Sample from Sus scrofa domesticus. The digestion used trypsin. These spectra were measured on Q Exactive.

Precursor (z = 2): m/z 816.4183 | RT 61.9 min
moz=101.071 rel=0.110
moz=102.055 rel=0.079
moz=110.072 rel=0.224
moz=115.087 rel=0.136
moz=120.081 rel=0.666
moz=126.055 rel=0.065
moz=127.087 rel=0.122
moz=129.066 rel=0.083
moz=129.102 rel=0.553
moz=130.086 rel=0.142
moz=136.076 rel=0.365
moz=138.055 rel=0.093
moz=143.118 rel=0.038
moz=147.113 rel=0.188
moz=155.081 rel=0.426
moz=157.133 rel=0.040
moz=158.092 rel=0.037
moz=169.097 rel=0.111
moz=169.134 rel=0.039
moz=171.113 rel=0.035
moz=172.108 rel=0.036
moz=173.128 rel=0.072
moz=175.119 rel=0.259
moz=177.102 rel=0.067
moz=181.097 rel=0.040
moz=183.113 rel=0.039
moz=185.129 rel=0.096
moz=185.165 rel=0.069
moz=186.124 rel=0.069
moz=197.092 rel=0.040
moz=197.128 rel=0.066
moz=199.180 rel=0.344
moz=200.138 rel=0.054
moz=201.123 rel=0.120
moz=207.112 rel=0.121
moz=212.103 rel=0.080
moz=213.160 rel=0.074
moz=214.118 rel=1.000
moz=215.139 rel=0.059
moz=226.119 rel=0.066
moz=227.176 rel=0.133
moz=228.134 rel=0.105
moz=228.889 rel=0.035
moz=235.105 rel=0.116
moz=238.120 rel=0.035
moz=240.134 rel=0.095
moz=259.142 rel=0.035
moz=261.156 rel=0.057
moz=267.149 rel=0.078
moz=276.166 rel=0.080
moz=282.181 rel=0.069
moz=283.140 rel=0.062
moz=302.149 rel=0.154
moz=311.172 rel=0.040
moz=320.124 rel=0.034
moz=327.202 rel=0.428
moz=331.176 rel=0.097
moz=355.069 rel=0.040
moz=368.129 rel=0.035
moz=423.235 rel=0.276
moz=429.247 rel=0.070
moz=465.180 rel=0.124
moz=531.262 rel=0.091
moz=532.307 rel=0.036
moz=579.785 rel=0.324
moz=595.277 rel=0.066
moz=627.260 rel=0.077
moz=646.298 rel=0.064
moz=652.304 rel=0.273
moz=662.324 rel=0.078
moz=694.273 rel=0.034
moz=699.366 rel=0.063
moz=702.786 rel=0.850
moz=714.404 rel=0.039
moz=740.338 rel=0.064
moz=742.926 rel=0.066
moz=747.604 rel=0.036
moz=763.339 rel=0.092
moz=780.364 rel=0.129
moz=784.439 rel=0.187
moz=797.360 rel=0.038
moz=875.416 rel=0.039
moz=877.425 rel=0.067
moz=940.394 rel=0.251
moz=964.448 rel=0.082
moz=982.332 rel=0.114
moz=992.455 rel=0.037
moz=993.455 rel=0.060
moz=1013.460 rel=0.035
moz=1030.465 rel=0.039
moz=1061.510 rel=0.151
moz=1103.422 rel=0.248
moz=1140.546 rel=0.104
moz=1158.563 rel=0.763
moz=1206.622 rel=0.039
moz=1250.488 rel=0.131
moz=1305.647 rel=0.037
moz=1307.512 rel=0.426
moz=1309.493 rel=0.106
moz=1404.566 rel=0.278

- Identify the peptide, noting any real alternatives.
  * VNLFPPSSEELGTNK (0.99)

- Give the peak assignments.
  * 102.055 = Imm-E
* 120.081 = Imm-F
* 129.102 = y1-18
* 130.086 = y1-17
* 147.113 = y1
* 186.124 = a2
* 197.092 = b2-17
* 214.118 = b2
* 261.156 = y2
* 327.202 = b3
* 531.262 = y10^2+
* 532.307 = y5
* 579.785 = y11^2+
* 627.260 = internal PPSSEE
* 877.425 = y8
* 1061.510 = y10
* 1140.546 = y11-18
* 1158.563 = y11